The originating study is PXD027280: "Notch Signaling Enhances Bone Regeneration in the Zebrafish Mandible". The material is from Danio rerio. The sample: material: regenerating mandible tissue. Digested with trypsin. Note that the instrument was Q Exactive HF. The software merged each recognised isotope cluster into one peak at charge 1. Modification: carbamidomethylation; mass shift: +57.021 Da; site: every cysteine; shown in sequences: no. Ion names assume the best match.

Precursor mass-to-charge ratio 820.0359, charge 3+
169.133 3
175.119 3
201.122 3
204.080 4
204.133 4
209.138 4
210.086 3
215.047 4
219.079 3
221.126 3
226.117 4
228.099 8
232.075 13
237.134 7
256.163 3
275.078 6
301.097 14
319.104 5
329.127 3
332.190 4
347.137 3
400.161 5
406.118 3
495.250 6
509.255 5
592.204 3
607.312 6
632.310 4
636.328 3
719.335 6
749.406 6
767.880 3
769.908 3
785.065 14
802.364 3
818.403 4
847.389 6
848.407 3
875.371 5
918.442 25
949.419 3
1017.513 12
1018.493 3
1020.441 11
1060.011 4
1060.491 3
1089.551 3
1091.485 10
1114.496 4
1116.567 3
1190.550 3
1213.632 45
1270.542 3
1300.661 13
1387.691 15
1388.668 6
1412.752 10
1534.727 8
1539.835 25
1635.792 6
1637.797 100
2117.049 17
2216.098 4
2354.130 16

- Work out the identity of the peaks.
  204.080 [a2] | 204.133 [y2] | 232.075 [b2] | 301.097 [b3-H2O] | 319.104 [b3] | 329.127 [internal-CSV-H2O] | 332.190 [y3] | 347.137 [internal-CSV] | 400.161 [b4-H2O] | 406.118 [internal-CNM] | 495.250 [y4] | 509.255 [y9^2] | 607.312 [y11^2] | 632.310 [y5] | 719.335 [y6] | 767.880 [y14^2] | 818.403 [y15^2] | 847.389 [y7] | 918.442 [y8] | 1017.513 [y9] | 1116.567 [y10] | 1213.632 [y11] | 1300.661 [y12] | 1387.691 [y13] | 1534.727 [y14] | 1635.792 [y15]

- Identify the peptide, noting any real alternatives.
  1. ACSVCNMTFSSPVVAQSHYQGK - confident, 99%

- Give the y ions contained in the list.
  y2, y3, y4, y5, y6, y7, y8, y9, y10, y11, y12, y13, y14 and y15.

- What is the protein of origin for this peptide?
  Zinc finger protein 346 (znf346, A2RV29), residues 118 to 139.

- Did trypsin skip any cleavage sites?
  The peptide contains none.

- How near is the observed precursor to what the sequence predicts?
  The calculated m/z comes out at 820.0365, for an error of -0.7 ppm.